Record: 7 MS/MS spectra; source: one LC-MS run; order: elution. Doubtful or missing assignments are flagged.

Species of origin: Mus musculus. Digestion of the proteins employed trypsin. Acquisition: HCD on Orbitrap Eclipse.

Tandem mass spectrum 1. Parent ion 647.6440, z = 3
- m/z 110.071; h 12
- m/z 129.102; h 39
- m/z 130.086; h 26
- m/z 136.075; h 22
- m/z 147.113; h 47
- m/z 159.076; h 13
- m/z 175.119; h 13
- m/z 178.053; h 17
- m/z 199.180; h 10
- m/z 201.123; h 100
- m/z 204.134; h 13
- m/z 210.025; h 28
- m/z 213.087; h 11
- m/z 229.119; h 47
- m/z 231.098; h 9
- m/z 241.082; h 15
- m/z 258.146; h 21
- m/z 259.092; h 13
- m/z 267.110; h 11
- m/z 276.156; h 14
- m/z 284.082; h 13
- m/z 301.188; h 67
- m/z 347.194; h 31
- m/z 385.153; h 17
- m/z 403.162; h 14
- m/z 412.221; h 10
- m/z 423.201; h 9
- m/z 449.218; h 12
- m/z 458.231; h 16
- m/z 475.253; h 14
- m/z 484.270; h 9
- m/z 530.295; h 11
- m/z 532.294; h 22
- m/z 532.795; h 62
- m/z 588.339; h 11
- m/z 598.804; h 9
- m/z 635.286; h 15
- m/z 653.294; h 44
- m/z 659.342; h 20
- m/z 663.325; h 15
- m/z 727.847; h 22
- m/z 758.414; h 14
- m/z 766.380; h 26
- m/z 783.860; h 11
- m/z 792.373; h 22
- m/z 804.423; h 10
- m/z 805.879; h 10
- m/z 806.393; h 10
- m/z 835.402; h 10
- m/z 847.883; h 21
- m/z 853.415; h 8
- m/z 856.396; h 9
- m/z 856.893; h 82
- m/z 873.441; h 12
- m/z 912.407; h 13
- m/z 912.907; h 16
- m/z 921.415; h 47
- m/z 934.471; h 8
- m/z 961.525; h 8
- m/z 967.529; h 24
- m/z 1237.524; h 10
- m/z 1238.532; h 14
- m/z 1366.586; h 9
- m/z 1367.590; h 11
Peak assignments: 301.19 is y3+; 147.11 is y1+; 653.29 is b5+; 129.10 is y1-H2O+; 130.09 is y1-NH3+; 766.38 is b6+; 659.34 is y6+; 458.23 is int VETQ; 635.29 is b5-H2O+; 758.41 is y7+; 204.13 is y2+; 110.07 is H immonium; 873.44 is y8+; 449.22 is b4-H2O+; 530.30 is y5+; 267.11 is b2+; 412.22 is y4-NH3+; 835.40 is b7-H2O+; 856.40 is y8-NH3+; 853.42 is b7+
Rank 1: HEVTE[Carbamidomethyl]ISNTDVETQPGK (possible, 45%) / [Carbamidomethyl]-HEVTEISNTDVETQPGK (unlikely, 20%)

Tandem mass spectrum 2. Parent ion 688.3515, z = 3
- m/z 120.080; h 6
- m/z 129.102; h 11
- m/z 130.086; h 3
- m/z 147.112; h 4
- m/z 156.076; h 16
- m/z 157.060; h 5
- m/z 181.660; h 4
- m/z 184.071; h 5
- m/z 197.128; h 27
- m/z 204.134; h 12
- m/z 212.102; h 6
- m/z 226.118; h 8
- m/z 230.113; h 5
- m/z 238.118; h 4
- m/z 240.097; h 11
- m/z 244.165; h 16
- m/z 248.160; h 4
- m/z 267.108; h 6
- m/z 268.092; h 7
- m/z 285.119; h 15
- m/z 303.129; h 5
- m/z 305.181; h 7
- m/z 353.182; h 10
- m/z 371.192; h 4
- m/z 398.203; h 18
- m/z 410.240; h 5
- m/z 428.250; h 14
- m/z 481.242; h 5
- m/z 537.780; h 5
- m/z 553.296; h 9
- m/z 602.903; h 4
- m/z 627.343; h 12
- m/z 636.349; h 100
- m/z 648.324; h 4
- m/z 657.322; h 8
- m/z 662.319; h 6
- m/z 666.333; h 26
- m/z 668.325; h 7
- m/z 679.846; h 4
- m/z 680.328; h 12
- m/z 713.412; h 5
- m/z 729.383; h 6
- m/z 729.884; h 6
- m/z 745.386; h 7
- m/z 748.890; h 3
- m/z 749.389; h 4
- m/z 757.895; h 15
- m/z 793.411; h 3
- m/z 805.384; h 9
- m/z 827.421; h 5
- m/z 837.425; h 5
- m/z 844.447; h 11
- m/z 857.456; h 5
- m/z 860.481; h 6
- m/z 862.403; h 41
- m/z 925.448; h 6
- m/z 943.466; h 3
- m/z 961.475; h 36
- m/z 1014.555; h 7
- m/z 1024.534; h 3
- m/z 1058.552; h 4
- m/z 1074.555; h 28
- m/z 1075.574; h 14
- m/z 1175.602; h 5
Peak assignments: 757.90 is y15++; 129.10 is y1-H2O+; 226.12 is b3-H2O+; 1014.56 is y9+; 120.08 is F immonium; 147.11 is y1+; 749.39 is y15-NH3++; 748.89 is y15-H2O++; 793.41 is y16++; 130.09 is y1-NH3+
Rank 1: GSVFSAPSASGTPNKE[Carbamidomethyl]TAGLK (unlikely, 25%) / GSVFSAPSASGTPNK[Carbamidomethyl]ETAGLK (unlikely, 10%)

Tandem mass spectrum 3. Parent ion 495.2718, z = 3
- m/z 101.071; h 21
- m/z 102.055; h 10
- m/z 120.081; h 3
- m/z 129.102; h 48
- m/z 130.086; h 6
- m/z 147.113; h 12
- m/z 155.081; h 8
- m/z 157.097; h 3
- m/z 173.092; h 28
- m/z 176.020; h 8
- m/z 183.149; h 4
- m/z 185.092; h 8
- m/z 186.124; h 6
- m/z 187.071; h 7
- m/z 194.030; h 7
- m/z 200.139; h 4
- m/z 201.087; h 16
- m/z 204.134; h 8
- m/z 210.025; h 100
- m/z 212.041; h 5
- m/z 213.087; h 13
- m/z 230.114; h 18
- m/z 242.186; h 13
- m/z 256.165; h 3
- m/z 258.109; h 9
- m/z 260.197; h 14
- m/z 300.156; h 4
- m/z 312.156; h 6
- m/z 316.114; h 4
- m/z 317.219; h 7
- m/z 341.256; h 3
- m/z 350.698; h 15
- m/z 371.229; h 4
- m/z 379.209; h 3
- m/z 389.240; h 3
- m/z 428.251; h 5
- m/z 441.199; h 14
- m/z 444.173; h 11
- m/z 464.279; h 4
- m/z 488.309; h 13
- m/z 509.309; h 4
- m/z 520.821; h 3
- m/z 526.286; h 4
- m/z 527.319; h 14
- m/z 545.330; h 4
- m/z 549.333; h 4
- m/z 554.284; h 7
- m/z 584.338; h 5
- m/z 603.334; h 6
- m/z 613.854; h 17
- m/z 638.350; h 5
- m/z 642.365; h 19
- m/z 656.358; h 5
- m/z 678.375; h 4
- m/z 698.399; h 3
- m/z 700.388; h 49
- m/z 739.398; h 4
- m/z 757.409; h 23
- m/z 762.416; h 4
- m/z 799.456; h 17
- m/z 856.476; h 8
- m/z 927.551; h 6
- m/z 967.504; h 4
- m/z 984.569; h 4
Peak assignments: 700.39 is y6+; 129.10 is y1-H2O+; 173.09 is a2+; 642.37 is y11++; 230.11 is a3+; 613.85 is y10++; 799.46 is y7+; 201.09 is b2+; 350.70 is y6++; 527.32 is int E[Carbamidomethyl]IKV; 260.20 is y2+; 441.20 is int PDVE; 242.19 is y2-H2O+; 488.31 is y4+; 147.11 is y1+; 444.17 is b4+; 102.06 is E immonium; 258.11 is b3+; 554.28 is int PDVEL; 927.55 is y8+; 130.09 is y1-NH3+; 603.33 is y5+; 312.16 is int VPD; 428.25 is int E[Carbamidomethyl]IK; 371.23 is y3-H2O+; 464.28 is y8++; 389.24 is y3+; 341.26 is int IKV; 520.82 is y9++
Rank 1: AEGE[Carbamidomethyl]IKVPDVELK (possible, 60%) / [Carbamidomethyl]-AEGEIKVPDVELK (unlikely, 15%)

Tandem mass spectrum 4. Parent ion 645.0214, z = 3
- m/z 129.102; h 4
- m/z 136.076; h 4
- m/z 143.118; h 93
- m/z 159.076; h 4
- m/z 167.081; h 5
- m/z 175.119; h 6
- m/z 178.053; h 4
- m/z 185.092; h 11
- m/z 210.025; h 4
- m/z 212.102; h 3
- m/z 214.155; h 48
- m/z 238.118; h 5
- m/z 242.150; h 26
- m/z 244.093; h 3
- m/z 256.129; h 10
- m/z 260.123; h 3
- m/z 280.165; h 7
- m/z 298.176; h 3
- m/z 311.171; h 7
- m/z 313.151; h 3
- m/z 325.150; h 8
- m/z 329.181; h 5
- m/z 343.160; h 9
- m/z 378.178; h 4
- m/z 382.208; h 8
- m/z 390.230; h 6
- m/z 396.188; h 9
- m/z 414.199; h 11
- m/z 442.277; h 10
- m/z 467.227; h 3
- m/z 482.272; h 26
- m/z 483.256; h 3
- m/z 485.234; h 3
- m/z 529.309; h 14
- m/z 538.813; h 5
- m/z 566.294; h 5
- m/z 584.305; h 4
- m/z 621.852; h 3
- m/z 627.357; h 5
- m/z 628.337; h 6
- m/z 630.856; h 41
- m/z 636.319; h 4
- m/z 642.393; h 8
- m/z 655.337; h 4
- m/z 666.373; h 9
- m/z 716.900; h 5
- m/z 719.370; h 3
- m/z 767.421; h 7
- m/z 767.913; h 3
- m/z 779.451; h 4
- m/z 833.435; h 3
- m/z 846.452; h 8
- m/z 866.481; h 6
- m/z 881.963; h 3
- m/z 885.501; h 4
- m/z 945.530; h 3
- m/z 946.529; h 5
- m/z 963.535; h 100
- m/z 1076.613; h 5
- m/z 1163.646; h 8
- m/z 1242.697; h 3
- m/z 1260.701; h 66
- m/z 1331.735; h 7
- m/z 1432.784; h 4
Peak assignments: 963.54 is y9+; 143.12 is a1+; 1260.70 is y12+; 214.16 is a2+; 630.86 is y12++; 482.27 is y9++; 242.15 is b2+; 529.31 is y5+; 185.09 is int PS; 256.13 is int APS; 442.28 is y4+; 666.37 is y13++; 846.45 is y17++; 642.39 is y6+; 1163.65 is y11+; 382.21 is b4-H2O+; 311.17 is b3-H2O+; 280.17 is int PSI-H2O; 767.42 is y15++; 1331.74 is y13+; 866.48 is y8+; 390.23 is y7++; 175.12 is y1+; 1076.61 is y10+; 329.18 is b3+; 238.12 is int APS-H2O; 716.90 is y14++; 167.08 is int PS-H2O; 538.81 is y10++; 655.34 is b7-H2O+; 584.31 is b6-H2O+; 159.08 is int AS; 779.45 is y7+; 1432.78 is y14+; 298.18 is int PSI; 260.12 is int SAT; 1242.70 is y12-H2O+; 945.53 is y9-H2O+; 483.26 is b5-H2O+; 621.85 is y12-H2O++
Rank 1: [Carbamidomethyl]-IASATTAPSIPSHLSPGLR (likely, 70%)

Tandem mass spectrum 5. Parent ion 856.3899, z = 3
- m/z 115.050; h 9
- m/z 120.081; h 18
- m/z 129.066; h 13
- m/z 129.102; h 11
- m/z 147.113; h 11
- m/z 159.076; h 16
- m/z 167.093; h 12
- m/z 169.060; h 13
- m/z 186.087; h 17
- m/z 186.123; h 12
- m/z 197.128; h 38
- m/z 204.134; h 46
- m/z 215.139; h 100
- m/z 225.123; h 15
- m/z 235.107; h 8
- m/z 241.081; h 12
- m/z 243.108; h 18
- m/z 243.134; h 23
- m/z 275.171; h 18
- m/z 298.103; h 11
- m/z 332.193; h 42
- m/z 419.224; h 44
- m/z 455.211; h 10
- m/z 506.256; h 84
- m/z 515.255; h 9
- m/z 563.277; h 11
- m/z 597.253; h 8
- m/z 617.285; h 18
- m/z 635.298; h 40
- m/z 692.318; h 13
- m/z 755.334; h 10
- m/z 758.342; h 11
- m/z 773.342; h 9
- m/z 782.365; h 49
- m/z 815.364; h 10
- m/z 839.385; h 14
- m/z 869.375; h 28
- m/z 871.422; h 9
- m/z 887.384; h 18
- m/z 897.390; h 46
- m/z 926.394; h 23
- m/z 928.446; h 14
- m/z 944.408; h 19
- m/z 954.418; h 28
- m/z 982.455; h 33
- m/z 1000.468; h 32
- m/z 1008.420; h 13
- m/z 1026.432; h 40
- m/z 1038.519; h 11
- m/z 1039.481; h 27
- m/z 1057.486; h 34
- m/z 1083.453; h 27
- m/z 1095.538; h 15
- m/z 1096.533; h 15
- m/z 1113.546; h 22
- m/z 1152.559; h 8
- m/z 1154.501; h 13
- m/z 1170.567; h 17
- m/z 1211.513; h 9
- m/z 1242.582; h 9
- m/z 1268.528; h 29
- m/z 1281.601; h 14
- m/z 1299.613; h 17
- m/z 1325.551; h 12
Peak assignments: none
Rank 1: none found

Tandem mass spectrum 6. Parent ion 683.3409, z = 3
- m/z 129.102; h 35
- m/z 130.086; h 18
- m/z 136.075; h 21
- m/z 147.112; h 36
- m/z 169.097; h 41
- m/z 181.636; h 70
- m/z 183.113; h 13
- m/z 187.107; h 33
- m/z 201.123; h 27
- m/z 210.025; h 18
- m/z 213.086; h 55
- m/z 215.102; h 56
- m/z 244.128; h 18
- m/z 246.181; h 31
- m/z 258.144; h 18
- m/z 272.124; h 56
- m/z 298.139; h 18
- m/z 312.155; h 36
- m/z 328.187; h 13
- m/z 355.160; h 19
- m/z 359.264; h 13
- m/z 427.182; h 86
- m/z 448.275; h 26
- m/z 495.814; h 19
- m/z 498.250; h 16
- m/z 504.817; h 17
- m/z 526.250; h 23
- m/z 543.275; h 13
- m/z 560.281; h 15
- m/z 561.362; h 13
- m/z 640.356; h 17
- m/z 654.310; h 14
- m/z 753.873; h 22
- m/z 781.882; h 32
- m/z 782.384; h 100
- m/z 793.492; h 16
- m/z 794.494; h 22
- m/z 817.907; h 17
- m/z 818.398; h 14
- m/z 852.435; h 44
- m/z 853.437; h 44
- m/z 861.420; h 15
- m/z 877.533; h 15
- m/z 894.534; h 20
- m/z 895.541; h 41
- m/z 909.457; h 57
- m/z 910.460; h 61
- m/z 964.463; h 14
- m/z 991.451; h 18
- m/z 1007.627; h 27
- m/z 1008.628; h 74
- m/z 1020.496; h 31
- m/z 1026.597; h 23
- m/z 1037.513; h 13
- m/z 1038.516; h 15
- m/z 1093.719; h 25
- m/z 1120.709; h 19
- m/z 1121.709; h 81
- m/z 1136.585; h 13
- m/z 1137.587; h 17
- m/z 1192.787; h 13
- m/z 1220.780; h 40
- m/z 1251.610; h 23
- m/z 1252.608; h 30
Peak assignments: 427.18 is int PDVD; 910.46 is y7+ 13C; 909.46 is y7+; 215.10 is b2+; 853.44 is y6+ 13C; 852.44 is y6+; 147.11 is y1+; 312.16 is int PDV; 129.10 is y1-H2O+; 187.11 is a2+; 781.88 is y13++; 1020.50 is y8-NH3+; 1252.61 is y10+ 13C; 526.25 is int PDVDV; 1251.61 is y10+; 130.09 is y1-NH3+; 640.36 is y4+; 1137.59 is y9+ 13C; 1038.52 is y8+ 13C; 560.28 is y9-NH3++; 654.31 is int PDVDVQ; 1037.51 is y8+; 1136.59 is y9+; 328.19 is b3+
Rank 1: VDISAPDVDVQGPDWH[Carbamidomethyl]LK (likely, 70%)

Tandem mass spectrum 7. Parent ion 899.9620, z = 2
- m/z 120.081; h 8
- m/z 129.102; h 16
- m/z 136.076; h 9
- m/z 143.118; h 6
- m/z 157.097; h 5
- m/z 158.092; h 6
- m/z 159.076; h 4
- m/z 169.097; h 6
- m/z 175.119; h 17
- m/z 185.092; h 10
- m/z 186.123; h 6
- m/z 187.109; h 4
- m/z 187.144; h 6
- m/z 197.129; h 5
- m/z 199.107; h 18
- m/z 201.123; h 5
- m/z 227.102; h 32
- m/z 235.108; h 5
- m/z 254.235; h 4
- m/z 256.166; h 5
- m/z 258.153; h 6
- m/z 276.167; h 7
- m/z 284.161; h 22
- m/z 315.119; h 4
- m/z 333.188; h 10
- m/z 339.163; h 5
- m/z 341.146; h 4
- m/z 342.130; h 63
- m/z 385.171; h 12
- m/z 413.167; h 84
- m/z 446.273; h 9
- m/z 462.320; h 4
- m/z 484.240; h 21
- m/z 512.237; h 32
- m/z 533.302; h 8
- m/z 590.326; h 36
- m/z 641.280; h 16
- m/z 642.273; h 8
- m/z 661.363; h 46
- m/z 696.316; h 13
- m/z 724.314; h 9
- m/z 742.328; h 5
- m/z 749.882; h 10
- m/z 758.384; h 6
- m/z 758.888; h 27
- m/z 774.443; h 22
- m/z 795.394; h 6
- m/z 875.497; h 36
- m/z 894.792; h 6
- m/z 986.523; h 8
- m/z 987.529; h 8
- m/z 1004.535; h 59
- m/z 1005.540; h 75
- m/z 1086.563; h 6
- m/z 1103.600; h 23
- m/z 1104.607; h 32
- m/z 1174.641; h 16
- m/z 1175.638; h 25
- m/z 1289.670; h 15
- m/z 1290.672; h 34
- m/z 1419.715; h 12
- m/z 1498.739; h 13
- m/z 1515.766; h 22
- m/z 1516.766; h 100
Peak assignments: 413.17 is int PEDA; 342.13 is int PED; 1004.54 is y10+; 661.36 is y7+; 875.50 is y9+; 590.33 is y6+; 512.24 is int PEDAV; 1103.60 is y11+; 1515.77 is y15+; 774.44 is y8+; 284.16 is b3+; 175.12 is y1+; 1174.64 is y12+; 641.28 is int PEDAVE; 1289.67 is y13+; 696.32 is b7+; 1498.74 is y15-NH3+; 333.19 is y3+; 185.09 is b2+; 446.27 is y4+; 987.53 is y10-H2O+ 13C; 986.52 is y10-H2O+; 533.30 is y5+; 276.17 is y2+; 758.38 is y15++; 158.09 is y1-NH3+; 795.39 is b8+; 258.15 is y2-H2O+; 256.17 is a3+; 157.10 is a2+
Rank 1: [Formyl]-GVVPEDAVETLAGSLGTR (probable, 85%)
Explained intensity: 54%